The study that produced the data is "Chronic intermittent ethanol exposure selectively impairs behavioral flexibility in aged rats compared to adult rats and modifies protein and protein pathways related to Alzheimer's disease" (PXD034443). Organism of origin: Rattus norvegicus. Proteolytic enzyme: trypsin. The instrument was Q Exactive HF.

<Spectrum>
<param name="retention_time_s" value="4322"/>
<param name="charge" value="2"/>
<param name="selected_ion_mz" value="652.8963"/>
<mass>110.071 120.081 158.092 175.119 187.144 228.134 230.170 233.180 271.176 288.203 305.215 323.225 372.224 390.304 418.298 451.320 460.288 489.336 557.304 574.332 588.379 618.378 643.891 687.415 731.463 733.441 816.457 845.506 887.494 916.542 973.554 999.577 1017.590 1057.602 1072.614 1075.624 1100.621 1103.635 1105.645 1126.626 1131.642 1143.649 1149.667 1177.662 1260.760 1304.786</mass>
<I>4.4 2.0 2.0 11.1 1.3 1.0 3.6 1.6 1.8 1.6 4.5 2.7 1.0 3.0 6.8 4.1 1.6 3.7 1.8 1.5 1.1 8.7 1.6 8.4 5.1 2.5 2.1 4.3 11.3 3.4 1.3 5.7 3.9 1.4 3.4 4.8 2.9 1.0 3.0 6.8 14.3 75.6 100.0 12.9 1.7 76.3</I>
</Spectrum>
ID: (tmtpro)-IAELNATIR [very strong, 99%]
Elemental formula: C51[13C]7H102N14[15N]2O17 | Calculated monoisotopic mass: 1303.7784 Da | Matched intensity: 40% | From protein: Janus kinase and microtubule interacting protein 2 (Jakmip2, A0A0G2JT21) | Observed mass: 1303.778 Da
Interpreted peaks: 158.092 y1-NH3 | 175.119 y1 | 271.176 y2-NH3 | 288.203 y2 | 305.215 whole tag | 372.224 y3-NH3 | 390.304 a1 | 418.298 b1 | 460.288 y4 | 489.336 b2 | 557.304 y5-NH3 | 574.332 y5 | 618.378 b3 | 643.891 parent-H2O++ | 687.415 y6 | 731.463 b4 | 816.457 y7 | 845.506 b5 | 887.494 y8 | 916.542 b6 | 999.577 b7-H2O | 1017.590 b7 | 1304.786 parent